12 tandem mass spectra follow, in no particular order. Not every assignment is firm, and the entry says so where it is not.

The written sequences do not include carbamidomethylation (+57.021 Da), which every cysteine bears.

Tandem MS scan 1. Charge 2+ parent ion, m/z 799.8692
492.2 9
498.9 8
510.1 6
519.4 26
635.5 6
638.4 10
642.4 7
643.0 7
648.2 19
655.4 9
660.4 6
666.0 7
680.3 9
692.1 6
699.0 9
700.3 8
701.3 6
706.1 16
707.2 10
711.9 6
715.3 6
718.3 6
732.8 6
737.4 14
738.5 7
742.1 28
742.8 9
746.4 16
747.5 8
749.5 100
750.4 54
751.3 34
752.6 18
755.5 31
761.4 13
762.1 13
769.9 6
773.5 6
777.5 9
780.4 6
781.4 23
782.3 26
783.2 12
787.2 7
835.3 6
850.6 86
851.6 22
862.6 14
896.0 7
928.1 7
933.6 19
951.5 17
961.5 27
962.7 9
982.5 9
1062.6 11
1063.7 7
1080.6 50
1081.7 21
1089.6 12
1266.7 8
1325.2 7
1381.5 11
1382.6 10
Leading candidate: AVS[+79.9663]ATKVITEGEDQA
Confidence: probable
Next best: AVSAT[+79.9663]KVITEGEDQA - unlikely
The doubt is over which residue is modified.
Labelled peaks under the best match:
519.4 → y(5)
648.2 → y(6) +E
749.5 → y(7) +T
862.6 → y(8) +I
961.5 → y(9) +V
1089.6 → y(10) +K
510.1 → b(5)
638.4 → b(6) +K
737.4 → b(7) +V
850.6 → b(8) +I
951.5 → b(9) +T
1080.6 → b(10) +E
1266.7 → b(12) +GE
666.0 → y(13)-H3PO4^2+
492.2 → b(5)-H2O
752.6 → b(8)-H3PO4
933.6 → b(9)-H2O
982.5 → b(10)-H3PO4
1062.6 → b(10)-H2O
642.4 → b(13)-H3PO4^2+
755.5 → b(14)^2+ or y(14)-H2O^2+
738.5 → b(7) 13C
750.4 → y(7) 13C
851.6 → b(8) 13C
962.7 → y(9) 13C
1063.7 → b(10)-H2O 13C
1081.7 → b(10) 13C

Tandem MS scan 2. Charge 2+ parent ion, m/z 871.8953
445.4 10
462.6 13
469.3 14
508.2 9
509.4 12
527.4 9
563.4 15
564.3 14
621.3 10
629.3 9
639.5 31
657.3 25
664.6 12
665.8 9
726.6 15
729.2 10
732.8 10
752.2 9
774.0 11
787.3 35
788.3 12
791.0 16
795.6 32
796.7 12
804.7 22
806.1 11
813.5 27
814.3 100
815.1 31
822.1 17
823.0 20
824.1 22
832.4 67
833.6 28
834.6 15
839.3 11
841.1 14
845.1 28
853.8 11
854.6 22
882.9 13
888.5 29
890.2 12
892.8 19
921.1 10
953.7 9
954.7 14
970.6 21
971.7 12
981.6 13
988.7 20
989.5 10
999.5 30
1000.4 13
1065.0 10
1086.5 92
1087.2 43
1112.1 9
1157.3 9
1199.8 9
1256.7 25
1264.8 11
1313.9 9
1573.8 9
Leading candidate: GISGDGGISS[+79.9663]PATTSEVK
Confidence: probable
Next best: GISGDGGIS[+79.9663]SPATTSEVK - unlikely
The doubt is over which residue is modified.
Labelled peaks under the best match:
563.4 → y(5)
832.4 → y(8) +PAT
999.5 → y(9) +S[+79.9663]
1086.5 → y(10) +S
1256.7 → y(12) +GI
787.3 → y(16)^2+
657.3 → b(8)
469.3 → b(6)-H2O
639.5 → b(8)-H2O
813.5 → b(10)-H3PO4
629.3 → a(8) or y(12)^2+
823.0 → precursor-H3PO4^2+
833.6 → y(8) 13C
1000.4 → y(9) 13C

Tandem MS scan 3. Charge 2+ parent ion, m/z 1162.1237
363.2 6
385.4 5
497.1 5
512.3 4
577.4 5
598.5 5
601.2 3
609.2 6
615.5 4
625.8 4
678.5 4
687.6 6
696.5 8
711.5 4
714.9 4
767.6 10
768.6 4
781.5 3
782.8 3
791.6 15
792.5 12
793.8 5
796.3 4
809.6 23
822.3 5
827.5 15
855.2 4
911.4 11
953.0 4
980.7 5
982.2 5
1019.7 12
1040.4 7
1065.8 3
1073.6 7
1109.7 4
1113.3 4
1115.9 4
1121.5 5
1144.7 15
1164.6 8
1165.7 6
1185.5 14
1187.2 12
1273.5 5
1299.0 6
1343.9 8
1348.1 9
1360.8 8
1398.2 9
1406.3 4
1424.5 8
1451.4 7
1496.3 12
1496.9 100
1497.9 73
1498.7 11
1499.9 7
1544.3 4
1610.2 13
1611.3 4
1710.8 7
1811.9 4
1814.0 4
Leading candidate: none found

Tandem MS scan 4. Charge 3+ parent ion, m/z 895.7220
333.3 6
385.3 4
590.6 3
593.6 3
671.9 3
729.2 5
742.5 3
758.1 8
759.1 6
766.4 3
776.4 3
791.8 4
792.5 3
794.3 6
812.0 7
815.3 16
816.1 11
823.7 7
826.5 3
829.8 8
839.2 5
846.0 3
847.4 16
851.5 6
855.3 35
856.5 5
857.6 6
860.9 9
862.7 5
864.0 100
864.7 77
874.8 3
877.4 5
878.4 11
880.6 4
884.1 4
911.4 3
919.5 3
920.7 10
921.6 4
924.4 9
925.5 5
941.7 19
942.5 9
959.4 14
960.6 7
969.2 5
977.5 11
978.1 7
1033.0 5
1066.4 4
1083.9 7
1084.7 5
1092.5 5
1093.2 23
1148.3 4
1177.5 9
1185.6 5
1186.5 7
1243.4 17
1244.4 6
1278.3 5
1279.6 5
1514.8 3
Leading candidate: TVDGETENLPN[+0.9840]GDSS[+79.9663]PKSSVAADGEK
Confidence: possible
Next best: TVDGETENLPN[+0.9840]GDSSPKS[+79.9663]SVAADGEK - unlikely; TVDGETENLPN[+0.9840]GDSSPKSS[+79.9663]VAADGEK - unlikely; TVDGETENLPN[+0.9840]GDS[+79.9663]SPKSSVAADGEK - unlikely
The doubt is over which residue is modified.
Labelled peaks under the best match:
333.3 → y(3) +GEK
776.4 → y(8)
671.9 → y(13)^2+
1514.8 → y(15) +GD
864.0 → y(17)^2+ +PN[+0.9840]
920.7 → y(18)^2+ +L
977.5 → y(19)^2+ +N
1092.5 → y(21)^2+ +TE
1185.6 → y(23)^2+ +GE
959.4 → b(9)
766.4 → y(16)-H3PO4^2+
815.3 → y(16)^2+ or y(17)-H3PO4^2+
855.3 → y(17)-H2O^2+ or y(17)-NH3^2+
1243.4 → y(24)^2+ or y(25)-H3PO4^2+

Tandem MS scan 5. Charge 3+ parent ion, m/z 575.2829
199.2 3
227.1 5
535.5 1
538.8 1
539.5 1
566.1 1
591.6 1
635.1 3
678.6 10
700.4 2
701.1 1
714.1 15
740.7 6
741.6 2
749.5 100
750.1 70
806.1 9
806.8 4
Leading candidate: unknown

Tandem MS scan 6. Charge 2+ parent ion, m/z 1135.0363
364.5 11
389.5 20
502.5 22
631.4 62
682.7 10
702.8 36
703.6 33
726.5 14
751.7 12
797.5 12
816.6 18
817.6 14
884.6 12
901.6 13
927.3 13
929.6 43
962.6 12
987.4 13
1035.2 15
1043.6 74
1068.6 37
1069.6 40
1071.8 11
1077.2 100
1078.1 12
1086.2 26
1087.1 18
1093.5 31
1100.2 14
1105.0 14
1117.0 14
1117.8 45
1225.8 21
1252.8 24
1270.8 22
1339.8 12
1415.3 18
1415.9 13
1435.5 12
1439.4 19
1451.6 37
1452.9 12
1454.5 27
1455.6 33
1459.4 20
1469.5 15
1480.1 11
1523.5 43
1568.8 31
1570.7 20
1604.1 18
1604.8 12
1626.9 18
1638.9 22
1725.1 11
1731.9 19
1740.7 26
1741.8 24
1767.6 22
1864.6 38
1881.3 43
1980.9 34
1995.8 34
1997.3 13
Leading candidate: NSTLLGLDSSS[+79.9663]ANNLAELDVR
Confidence: possible
Next best: NSTLLGLDSS[+79.9663]SANNLAELDVR - possible
The doubt is over which residue is modified.
Labelled peaks under the best match:
389.5 → y(3) +DVR
502.5 → y(4) +L
631.4 → y(5) +E
702.8 → y(6) +A
929.6 → y(8) +NL
1043.6 → y(9) +N
1455.6 → y(13)
1570.7 → y(14) +D
1740.7 → y(16) +GL
901.6 → b(9)
1454.5 → b(14)
1638.9 → b(16) +LA
1995.8 → b(19) +ELD
1270.8 → y(12)-H3PO4
884.6 → b(9)-NH3
797.5 → b(8)-NH3 or y(7)-H2O
1086.2 → precursor-H3PO4^2+
1741.8 → y(16) 13C

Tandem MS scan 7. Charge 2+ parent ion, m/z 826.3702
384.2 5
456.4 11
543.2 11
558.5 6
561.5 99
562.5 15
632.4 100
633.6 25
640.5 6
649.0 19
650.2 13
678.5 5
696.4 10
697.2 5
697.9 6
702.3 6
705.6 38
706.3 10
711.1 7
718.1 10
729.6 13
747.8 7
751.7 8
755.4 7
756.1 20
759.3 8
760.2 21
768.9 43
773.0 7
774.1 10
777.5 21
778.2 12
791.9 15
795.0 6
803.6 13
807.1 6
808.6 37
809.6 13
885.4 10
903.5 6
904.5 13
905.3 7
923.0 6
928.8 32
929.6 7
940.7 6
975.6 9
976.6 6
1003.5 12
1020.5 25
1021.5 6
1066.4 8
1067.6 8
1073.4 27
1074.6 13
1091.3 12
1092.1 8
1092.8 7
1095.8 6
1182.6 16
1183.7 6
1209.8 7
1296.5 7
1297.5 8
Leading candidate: EILNSS[+79.9663]PAQAPSRDS
Confidence: probable
Next best: EILNS[+79.9663]SPAQAPSRDS - unlikely
The doubt is over which residue is modified.
Labelled peaks under the best match:
561.5 → y(5)
632.4 → y(6) +A
760.2 → y(7) +Q
928.8 → y(9) +PA
1182.6 → y(11) +SS[+79.9663]
1296.5 → y(12) +N
649.0 → y(12)^2+
705.6 → y(13)^2+ +L
1020.5 → b(9)
774.1 → b(14)^2+
706.3 → b(6)-H2O
1003.5 → b(9)-NH3
696.4 → a(6)
777.5 → precursor-H3PO4^2+
562.5 → y(5) 13C
929.6 → y(9) 13C
1021.5 → b(9) 13C
1183.7 → y(11) 13C

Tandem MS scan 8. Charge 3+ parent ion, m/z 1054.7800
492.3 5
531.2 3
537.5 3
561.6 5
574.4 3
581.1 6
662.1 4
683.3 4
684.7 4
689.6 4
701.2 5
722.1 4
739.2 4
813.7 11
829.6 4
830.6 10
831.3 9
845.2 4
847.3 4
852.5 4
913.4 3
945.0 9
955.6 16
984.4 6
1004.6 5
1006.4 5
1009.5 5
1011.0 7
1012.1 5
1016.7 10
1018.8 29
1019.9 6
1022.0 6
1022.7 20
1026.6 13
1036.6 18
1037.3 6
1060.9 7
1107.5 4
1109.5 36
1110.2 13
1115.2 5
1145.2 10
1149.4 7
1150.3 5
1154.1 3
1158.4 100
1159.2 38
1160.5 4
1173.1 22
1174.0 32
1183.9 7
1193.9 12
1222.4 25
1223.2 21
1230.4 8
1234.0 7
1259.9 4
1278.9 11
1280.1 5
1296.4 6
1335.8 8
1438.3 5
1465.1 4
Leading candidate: not identified

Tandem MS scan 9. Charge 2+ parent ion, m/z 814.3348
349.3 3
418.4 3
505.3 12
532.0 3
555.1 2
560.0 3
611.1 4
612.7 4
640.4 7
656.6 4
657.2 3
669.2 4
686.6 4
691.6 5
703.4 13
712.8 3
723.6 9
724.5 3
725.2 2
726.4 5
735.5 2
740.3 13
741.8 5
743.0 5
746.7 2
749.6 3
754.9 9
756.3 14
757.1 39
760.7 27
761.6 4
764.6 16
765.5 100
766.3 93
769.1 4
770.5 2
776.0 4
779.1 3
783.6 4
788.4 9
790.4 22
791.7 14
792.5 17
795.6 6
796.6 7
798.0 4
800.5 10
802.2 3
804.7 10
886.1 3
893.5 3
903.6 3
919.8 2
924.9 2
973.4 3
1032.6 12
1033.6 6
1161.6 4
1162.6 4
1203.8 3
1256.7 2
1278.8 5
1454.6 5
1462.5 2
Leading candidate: AS[+79.9663]LDENQSPTSGGER
Confidence: probable
Labelled peaks:
418.4 → y(4)
505.3 → y(5) +S
703.4 → y(7) +PT
790.4 → y(8) +S
1032.6 → y(10) +NQ
1161.6 → y(11) +E
779.1 → y(14)^2+ +S[+79.9663]LD
740.3 → b(7)-H3PO4
765.5 → precursor-H3PO4^2+
1033.6 → y(10) 13C

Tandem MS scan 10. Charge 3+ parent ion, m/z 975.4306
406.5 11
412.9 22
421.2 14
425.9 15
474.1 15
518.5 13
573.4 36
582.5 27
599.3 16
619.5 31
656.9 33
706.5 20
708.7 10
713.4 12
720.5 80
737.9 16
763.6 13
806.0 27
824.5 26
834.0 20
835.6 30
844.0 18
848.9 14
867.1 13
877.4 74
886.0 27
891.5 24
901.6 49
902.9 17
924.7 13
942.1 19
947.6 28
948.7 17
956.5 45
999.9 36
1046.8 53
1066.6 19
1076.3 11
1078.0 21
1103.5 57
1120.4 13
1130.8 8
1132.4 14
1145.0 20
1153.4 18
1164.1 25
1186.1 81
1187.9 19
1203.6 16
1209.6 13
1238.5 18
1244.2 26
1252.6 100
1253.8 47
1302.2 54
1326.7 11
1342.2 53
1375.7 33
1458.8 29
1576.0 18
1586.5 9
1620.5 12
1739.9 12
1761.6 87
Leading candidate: no peptide assigned

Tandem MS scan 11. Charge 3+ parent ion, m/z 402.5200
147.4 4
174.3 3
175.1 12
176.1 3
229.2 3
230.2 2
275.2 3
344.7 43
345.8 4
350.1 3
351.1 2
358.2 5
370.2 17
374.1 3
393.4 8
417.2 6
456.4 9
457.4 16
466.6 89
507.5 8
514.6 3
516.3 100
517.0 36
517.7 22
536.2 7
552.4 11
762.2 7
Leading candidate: no peptide assigned

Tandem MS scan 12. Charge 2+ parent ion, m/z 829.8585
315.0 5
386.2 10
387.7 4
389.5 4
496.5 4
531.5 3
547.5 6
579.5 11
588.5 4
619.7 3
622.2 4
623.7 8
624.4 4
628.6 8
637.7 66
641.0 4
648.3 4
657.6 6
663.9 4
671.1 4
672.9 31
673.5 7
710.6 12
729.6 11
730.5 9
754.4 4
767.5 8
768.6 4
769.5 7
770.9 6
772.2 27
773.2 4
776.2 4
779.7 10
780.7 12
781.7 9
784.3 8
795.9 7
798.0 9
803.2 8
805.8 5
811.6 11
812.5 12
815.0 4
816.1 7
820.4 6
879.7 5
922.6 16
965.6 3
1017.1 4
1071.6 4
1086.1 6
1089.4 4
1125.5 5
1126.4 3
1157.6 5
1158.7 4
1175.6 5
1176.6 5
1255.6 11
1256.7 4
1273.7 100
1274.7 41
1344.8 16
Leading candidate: SNIAPSS[+79.9663]PDSSM[+15.9949]LTR
Confidence: probable
Next best: SNIAPSSPDSS[+79.9663]M[+15.9949]LTR - unlikely
The doubt is over which residue is modified.
Labelled peaks under the best match:
389.5 → y(3) +LTR
710.6 → y(6) +SSM[+15.9949]
922.6 → y(8) +PD
1176.6 → y(10) +SS[+79.9663]
1273.7 → y(11) +P
637.7 → y(11)^2+
1344.8 → y(12) +A
672.9 → y(12)^2+
729.6 → y(13)^2+ +I
386.2 → b(4)
1071.6 → y(9)-H2O
496.5 → y(9)-H3PO4^2+
1175.6 → y(11)-H3PO4
1255.6 → y(11)-H2O
628.6 → y(11)-H2O^2+
1274.7 → y(11) 13C

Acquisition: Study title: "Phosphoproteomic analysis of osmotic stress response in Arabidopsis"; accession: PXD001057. Sample source (organism): Arabidopsis thaliana. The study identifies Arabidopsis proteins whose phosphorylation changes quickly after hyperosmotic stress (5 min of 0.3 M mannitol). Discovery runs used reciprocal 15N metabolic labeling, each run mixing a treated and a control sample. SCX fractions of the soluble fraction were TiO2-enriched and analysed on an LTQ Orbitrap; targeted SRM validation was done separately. Recorded on LTQ Orbitrap. The fragment scans are low resolution (about ±0.5 m/z).